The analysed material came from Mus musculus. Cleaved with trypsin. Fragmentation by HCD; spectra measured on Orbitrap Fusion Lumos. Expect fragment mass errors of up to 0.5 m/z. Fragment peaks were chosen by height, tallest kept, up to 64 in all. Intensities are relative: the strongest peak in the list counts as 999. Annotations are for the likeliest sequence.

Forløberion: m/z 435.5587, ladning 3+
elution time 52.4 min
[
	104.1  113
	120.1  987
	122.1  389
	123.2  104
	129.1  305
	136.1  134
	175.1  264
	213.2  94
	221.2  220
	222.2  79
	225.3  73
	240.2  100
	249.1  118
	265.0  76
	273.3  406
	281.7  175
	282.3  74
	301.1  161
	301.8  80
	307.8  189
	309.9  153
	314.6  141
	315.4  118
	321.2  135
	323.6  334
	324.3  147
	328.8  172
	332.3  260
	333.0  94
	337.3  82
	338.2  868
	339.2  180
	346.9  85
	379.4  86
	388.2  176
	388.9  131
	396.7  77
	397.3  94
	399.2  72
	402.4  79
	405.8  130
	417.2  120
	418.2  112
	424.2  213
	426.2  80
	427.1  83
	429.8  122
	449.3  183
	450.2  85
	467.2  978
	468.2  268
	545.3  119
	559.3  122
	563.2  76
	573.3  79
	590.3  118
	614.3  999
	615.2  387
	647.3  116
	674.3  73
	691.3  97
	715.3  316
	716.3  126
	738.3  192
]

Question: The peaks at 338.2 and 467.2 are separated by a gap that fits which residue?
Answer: The two peaks differ by 129.0; this matches glutamate (E), residue mass 129.0.

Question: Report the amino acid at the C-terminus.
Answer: It is arginine (R).

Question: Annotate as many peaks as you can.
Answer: 120.1 (imm. F) | 129.1 (b2++) | 136.1 (imm. Y) | 175.1 (y1) | 240.2 (b2-NH3) | 307.8 (y4++) | 321.2 (y2-NH3) | 323.6 (b8+++) | 337.3 (b6-H2O++) | 338.2 (y2) | 426.2 (b4-NH3) | 429.8 (parent-H2O+++) | 467.2 (y3) | 468.2 (y3 13C) | 573.3 (b5-NH3) | 590.3 (b5) | 614.3 (y4) | 615.2 (y4 13C) | 674.3 (b6-NH3) | 691.3 (b6) | 715.3 (y5) | 716.3 (y5 13C)

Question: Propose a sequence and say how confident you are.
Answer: KKEGFTFEYR
Conf.: 99%

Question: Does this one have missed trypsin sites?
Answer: 2 missed: after K1 and K2.

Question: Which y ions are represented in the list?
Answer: y1, y2, y3, y4 and y5.

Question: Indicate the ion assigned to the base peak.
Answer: The peak at m/z 614.3 is y4: the last 4 residues (FEYR), charge 1+.